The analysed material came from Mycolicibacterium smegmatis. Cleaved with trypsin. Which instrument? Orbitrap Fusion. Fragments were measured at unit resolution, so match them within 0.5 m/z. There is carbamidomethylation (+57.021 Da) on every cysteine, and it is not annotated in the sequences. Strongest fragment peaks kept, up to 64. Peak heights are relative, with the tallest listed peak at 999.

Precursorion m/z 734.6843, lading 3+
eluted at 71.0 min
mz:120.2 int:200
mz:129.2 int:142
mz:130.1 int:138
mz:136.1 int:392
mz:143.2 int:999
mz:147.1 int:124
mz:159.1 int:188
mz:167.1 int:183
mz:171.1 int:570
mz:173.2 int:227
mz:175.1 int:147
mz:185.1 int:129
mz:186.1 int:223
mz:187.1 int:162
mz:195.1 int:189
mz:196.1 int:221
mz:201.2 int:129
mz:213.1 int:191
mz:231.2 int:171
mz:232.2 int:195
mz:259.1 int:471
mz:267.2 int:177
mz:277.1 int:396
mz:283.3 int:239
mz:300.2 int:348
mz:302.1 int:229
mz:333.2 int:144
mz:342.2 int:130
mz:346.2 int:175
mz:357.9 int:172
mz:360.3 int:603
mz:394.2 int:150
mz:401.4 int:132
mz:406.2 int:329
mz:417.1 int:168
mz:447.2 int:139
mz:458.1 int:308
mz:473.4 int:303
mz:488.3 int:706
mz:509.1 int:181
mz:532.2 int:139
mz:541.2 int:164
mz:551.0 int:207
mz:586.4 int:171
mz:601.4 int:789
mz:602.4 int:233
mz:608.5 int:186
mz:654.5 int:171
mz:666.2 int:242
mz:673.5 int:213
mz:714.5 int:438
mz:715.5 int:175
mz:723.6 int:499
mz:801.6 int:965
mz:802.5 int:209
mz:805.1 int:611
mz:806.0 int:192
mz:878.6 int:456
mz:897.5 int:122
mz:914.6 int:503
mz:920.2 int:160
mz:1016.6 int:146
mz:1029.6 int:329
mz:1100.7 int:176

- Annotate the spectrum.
  147.1: y1+ +K
360.3: y3+ +GR
488.3: y4+ +Q
601.4: y5+ +I
714.5: y6+ +I
357.9: y6++
801.6: y7+ +S
401.4: y7++
914.6: y8+ +L
458.1: y8++
1029.6: y9+ +D
1100.7: y10+ +A
551.0: y10++
608.5: y11++ +D
406.2: y11+++
666.2: y12++ +D
723.6: y13++ +D
805.1: y14++ +Y
878.6: y15++ +F
1016.6: y17++ +EM[+15.9949]
171.1: b2+ +AV
300.2: b3+ +E
447.2: b4+ +M[+15.9949]
129.2: y1-H2O+
342.2: y3-H2O+
143.2: a2+
120.2: immonium F
136.1: immonium Y
602.4: y5+ isotope
715.5: y6+ isotope
802.5: y7+ isotope

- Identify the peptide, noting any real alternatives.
  #1 AVEM[+15.9949]FYDDDADLSIIQGRK 99%